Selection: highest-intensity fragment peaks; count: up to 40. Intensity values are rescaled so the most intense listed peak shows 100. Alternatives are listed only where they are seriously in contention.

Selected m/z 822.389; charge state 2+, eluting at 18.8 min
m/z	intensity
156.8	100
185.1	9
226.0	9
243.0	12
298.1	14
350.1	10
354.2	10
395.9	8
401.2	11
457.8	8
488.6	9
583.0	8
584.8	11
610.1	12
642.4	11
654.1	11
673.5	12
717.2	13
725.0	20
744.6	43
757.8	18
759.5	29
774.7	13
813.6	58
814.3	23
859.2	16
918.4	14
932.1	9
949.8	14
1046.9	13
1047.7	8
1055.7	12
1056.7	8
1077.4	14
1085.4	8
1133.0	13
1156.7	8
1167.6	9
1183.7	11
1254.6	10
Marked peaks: b3 354.2; y8 918.4; b9 1055.7; b9 iso1 1056.7; b10 1183.7; b11 1254.6
Interpretation: (-17.03)-QNQSRESLEQAQSR (firm)
Mods: cyclisation to pyroglutamate on the N-terminus
Monoisotopic mass: 1642.7659 Da
Share of listed intensity explained: 10%
Source protein: Rap guanine nucleotide exchange factor 2 (Rapgef2, Q8CHG7)
Observed mass: 1642.763 Da
Residues whose order the peaks leave open: Q1-Q3, S4-E6, S7-E9, Q12-R14

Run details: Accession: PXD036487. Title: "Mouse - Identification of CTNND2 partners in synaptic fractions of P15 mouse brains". The sample is from Mus musculus. The protein sample was treated with trypsin for digestion. Fragmentation by HCD; spectra measured on Orbitrap Fusion. Fragment tolerance: 0.5 m/z.